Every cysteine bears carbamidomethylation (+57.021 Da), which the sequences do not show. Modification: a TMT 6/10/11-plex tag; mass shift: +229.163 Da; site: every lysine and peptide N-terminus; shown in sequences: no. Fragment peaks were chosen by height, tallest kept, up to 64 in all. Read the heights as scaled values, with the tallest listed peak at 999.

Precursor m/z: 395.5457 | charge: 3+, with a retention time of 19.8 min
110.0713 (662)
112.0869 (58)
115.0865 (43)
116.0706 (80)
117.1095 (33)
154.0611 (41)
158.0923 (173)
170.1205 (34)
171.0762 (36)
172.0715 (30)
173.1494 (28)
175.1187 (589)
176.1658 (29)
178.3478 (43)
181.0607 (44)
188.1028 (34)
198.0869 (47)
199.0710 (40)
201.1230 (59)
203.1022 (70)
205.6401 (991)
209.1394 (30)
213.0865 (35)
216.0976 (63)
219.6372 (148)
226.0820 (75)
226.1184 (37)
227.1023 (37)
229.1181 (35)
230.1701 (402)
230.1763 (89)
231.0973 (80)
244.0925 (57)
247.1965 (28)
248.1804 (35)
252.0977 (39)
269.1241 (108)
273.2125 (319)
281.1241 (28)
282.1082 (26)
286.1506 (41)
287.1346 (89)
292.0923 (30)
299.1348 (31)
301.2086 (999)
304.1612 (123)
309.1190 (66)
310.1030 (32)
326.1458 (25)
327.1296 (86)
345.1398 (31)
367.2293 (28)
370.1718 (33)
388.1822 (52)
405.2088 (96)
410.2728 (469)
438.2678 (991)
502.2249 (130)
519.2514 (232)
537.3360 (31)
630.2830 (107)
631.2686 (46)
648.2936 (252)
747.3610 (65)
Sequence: AHVENTER, probability 99%
Molecular formula: C46[13C]4H82N15[15N]O17 | Theoretical neutral mass: 1183.6148 Da | Precursor mass error: +0.4 ppm | Matched intensity: 76% | Backbone bonds with an ion: 7 of 7 | From protein: Laminin subunit gamma-1 (LAMC1, P11047) | Residues: 1136-1143 | Organism: Homo sapiens | Order not shown by the fragments: none
Assigned peaks: 110.07 immonium H, 112.09 immonium R-NH3, 158.09 y1-NH3, 175.12 y1, 188.10 int. NT-CO, 198.09 int. NT-H2O, 201.12 int. VE-CO, 203.10 int. TE-CO, 213.09 int. TE-H2O, 216.10 int. NT, 219.64 b2++, 226.08 int. EN-H2O, 229.12 int. VE, 230.17 intact tag, 231.10 int. TE, 244.09 int. EN, 273.21 a1, 286.15 y2-H2O, 287.13 y2-NH3, 301.21 b1, 304.16 y2, 327.13 int. ENT-H2O, 345.14 int. ENT, 388.18 y3-NH3, 405.21 y3, 410.27 a2, 438.27 b2, 502.22 y4-NH3, 519.25 y4, 537.34 b3, 630.28 y5-H2O, 631.27 y5-NH3, 648.29 y5, 747.36 y6

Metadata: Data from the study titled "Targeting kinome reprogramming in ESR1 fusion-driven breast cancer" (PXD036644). The study covers Homo sapiens and Mus musculus. Sample conditions: material: patient-derived xenograft tumor; clinical group: ER-positive breast cancer; fraction: 05. Digestion protease: trypsin. Spectra from LTQ Orbitrap, fragmentation method HCD.